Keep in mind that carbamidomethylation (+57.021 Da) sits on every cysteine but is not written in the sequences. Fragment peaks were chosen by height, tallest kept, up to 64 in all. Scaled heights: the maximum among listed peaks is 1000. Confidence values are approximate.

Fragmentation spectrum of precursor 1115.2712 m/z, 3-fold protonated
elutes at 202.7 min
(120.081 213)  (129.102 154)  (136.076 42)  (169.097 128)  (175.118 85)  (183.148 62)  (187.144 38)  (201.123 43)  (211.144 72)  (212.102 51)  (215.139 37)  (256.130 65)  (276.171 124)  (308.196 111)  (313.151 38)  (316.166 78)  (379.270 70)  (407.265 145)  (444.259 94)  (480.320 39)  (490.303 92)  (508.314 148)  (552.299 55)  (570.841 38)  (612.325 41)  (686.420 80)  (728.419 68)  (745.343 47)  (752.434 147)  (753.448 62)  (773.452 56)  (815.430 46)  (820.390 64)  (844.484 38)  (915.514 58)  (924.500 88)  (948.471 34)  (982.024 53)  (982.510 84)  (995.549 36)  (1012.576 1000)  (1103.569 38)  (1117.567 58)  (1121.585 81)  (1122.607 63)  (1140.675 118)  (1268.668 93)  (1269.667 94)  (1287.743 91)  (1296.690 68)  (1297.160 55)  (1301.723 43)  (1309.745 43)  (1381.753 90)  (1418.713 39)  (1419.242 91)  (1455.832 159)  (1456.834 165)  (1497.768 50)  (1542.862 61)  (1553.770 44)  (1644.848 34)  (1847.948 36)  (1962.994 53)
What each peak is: 175.118 -> y1, 686.420 -> y6, 773.452 -> y7, 844.484 -> y8, 915.514 -> y9, 1012.576 -> y10, 1140.675 -> y11, 570.841 -> y11 2+, 1287.743 -> y12, 1455.832 -> y14, 728.419 -> y14 2+, 1542.862 -> y15, 924.500 -> y18 2+, 982.024 -> y19 2+, 1296.690 -> y25 2+, 308.196 -> b3, 407.265 -> b4, 508.314 -> b5, 752.434 -> b7, 1121.585 -> b11, 1268.668 -> b12, 1381.753 -> b13, 995.549 -> y10-NH3, 490.303 -> b5-H2O, 379.270 -> a4, 480.320 -> a5, 169.097 -> int PA, 183.148 -> int PL-CO, 187.144 -> int LT-CO, 201.123 -> int VT, 211.144 -> int PL, 212.102 -> int PN, 215.139 -> int LT, 256.130 -> int SPA, 276.171 -> int FK, 313.151 -> int PNT, 316.166 -> int PAF, 444.259 -> int PAFK, 120.081 -> imm. F, 1269.667 -> b12 M+1, 1456.834 -> y14 M+1
Peptide: PPLVTPFPNTGFIN[Deamidated]GFTSPAFKPAASPLTSLR
Assignment confidence: 98%
Error: +7.9 ppm | Share of listed intensity explained: 78% | Bond coverage: 18 of 31 | From protein: La-related protein 4B (LARP4B, Q92615) | Residues the ladder does not order: P1-L3, P6-F7, P8-G11, G15-T17, P19-A20, P27-L31

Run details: organism=Homo sapiens. Sample conditions: material: breast tumour tissue (FFPE) spiked with super-SILAC mix. The spectra were recorded with HCD fragmentation.